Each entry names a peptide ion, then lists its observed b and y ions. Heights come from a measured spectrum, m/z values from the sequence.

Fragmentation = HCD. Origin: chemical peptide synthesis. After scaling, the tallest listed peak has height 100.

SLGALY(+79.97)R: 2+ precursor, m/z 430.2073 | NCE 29
175.119(3) = y1
201.123(12) = b2
258.145(5) = b3
418.149(5) = y2
531.233(11) = y3
602.270(8) = y4
659.291(100) = y5

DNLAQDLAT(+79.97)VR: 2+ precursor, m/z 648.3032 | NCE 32
175.119(22) = y1
230.077(100) = b2
274.187(18) = y2
343.161(43) = b3
414.198(9) = b4
441.708(2) = y7++
455.201(3) = y3
526.238(6) = y4
639.323(12) = y5
754.349(18) = y6
882.408(4) = y7
953.445(23) = y8
1066.529(5) = y9

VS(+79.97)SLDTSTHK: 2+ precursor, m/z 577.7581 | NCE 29
147.113(20) = y1
267.074(16) = b2
284.172(22) = y2
385.219(10) = y3
401.209(14) = y7++
444.725(11) = y8++
472.251(22) = y4
573.299(54) = y5
688.326(100) = y6
801.410(34) = y7
888.442(39) = y8
1055.441(5) = y9

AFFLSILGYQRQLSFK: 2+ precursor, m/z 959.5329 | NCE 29
147.113(13) = y1
219.113(21) = b2
294.181(21) = y2
366.181(47) = b3
381.213(30) = y3
479.265(13) = b4
494.297(7) = y4
563.804(3) = y9++
566.297(15) = b5
620.346(6) = y10++
622.356(4) = y5
676.888(7) = y11++
679.381(10) = b6
712.888(3) = b12++
720.404(16) = y12++
776.946(26) = y13++
778.457(11) = y6
792.465(5) = b7
812.946(4) = b14++
849.487(2) = b8
850.480(37) = y14++
906.516(15) = y7
924.014(7) = y15++
1012.550(2) = b9
1069.579(18) = y8
1126.600(100) = y9
1239.684(73) = y10
1296.710(8) = b11
1352.769(24) = y11
1424.769(8) = b12
1439.801(48) = y12
1537.853(20) = b13
1552.885(13) = y13
1624.885(16) = b14
1699.953(4) = y14
1771.953(12) = b15

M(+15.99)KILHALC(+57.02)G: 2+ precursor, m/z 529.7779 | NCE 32
236.070(100) = y2
276.138(14) = b2
320.186(32) = b5++
355.705(45) = b6++
389.222(12) = b3
412.247(23) = b7++
492.262(11) = b8++
557.250(19) = y5
639.365(15) = b5
710.402(17) = b6
783.418(15) = y7
823.486(16) = b7
911.513(9) = y8